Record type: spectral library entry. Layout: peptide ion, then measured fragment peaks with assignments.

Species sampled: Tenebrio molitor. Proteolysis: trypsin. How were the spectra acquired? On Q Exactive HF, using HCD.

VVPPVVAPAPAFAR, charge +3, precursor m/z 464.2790
110.072	38	?
115.087	11	?
120.081	91	F immonium
129.065	11	?
129.102	77	?
130.065	18	?
130.087	22	?
136.076	84	?
141.102	25	?
143.118	59	?
145.097	9	?
147.113	35	?
157.133	12	?
159.092	16	?
169.098	25	?
169.133	51	?
171.149	38	a2
173.128	20	?
175.119	56	y1
177.103	20	?
183.112	15	?
183.149	15	?
185.164	13	?
187.143	13	?
197.129	68	?
199.144	15	b2
199.180	44	?
200.000	57	?
200.024	18	?
200.139	10	?
201.123	16	?
223.063	14	?
227.175	14	?
244.165	17	?
251.149	11	?
260.138	12	?
263.138	9	?
281.160	46	y5++
290.186	9	?
294.181	27	internal-VPP
296.198	19	b3
302.565	10	?
345.223	9	?
359.028	28	?
360.030	38	?
361.026	100	?
380.193	15	?
393.246	22	b4
421.254	18	?
429.090	15	?
431.087	49	?
447.222	11	?
555.361	12	?
561.315	81	y5
609.815	15	?
632.368	21	?
633.335	57	?
645.356	13	?
700.418	11	?
729.403	45	y7
732.406	32	?
800.442	13	y8
831.473	12	?
899.507	11	y9
Assignment confidence: 0.99